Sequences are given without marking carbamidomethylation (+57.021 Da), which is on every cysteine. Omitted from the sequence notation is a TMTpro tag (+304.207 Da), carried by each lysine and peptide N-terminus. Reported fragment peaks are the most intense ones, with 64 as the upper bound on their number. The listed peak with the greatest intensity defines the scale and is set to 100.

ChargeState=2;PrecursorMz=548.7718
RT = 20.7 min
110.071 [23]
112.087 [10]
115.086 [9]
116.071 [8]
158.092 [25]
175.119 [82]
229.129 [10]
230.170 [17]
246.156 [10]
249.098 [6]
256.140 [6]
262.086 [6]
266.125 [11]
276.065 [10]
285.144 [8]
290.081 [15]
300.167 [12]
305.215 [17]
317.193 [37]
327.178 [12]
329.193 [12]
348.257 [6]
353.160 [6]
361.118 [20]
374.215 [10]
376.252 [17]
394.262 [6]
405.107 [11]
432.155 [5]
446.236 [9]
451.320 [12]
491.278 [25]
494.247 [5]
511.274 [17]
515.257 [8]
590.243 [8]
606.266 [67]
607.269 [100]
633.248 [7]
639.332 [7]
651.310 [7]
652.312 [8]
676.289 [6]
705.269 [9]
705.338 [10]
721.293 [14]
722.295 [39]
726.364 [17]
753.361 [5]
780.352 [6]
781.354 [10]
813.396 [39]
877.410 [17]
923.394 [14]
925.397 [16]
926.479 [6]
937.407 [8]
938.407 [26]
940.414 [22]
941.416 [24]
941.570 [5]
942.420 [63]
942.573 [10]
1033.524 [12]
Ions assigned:
y1 +R	175.12
y2 +A	246.16
y3 +A	317.19
y4 +E	446.24
y5 +C	606.27
y6 +N(+0.98)	721.29
b1 +A	376.25
b2 +N(+0.98)	491.28
b3 +C	651.31
b4 +E	780.35
y1-NH3	158.09
y2-NH3	229.13
y3-NH3	300.17
a1	348.26
int. CEA	361.12
int. N(+0.98)CE	405.11
int. CEAA	432.16
imm. R-NH3	112.09
tag ion	305.22
Sequences that fit: {"AN(+0.98)CEAAR": "99%"}
Mods: deamidation on N2 | Calculated mass: 1095.5303 Da | Bond coverage: 6 of 6 | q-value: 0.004 | Organism: Mus musculus | Observed mass: 1095.529 Da

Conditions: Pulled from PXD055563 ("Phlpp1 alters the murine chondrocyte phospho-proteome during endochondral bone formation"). Sample source (organism): Mus musculus. Sample details: material: chondrocytes; extract: total protein (unenriched); fraction: 08. For digestion, trypsin was used. Instrument = Orbitrap Fusion Lumos.